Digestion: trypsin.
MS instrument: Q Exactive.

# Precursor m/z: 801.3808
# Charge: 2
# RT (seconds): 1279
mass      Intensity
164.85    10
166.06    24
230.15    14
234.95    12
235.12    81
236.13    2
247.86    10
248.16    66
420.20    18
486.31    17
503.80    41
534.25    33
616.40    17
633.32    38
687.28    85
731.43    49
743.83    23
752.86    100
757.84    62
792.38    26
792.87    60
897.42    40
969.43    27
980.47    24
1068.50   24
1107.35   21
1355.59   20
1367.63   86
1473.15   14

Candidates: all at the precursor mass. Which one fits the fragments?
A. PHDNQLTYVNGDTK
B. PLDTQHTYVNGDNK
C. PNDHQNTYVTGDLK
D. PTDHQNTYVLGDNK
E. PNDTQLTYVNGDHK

Selected: A, PHDNQLTYVNGDTK. How many b and y ions does each candidate match? 10 for A, 1 for B, 1 for C, 1 for D and 1 for E.

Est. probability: 0.99
Interpreted peaks: 230.15 [y2-H2O], 235.12 [b2], 248.16 [y2], 420.20 [y4], 534.25 [y5], 633.32 [y6], 752.86 [y13^2+], 792.38 [precursor-H2O^2+], 792.87 [precursor-NH3^2+], 897.42 [y8], 969.43 [b8], 1068.50 [b9], 1367.63 [y12]